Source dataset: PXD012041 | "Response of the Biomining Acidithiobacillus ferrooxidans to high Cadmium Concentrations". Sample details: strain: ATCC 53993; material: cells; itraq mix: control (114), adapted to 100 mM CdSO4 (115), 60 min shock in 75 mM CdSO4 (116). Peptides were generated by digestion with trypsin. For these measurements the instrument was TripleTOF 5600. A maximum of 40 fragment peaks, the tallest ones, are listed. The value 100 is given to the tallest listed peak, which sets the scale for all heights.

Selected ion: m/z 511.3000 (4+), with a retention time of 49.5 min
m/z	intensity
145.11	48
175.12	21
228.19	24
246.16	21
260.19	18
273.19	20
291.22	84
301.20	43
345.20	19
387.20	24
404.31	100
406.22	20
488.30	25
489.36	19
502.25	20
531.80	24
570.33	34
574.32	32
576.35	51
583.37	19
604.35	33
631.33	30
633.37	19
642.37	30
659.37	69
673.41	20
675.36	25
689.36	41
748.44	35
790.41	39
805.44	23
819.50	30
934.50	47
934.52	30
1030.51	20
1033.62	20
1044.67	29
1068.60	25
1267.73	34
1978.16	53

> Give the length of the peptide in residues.
A total of 13 residues.

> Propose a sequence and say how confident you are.
(itraq4)-TK(itraq4)TEADK(itraq4)IM(ox)GDLK(itraq4) [high, 99%]

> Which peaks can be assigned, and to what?
145.11 tag ion; 246.16 b1+; 291.22 y1+; 301.20 b3-H2O++; 404.31 y2+; 576.35 y4+; 748.44 b4+; 819.50 b5+; 934.50 b6+; 1044.67 y7-CH4SO+

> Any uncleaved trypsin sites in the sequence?
The count is 2, after K2 and K7.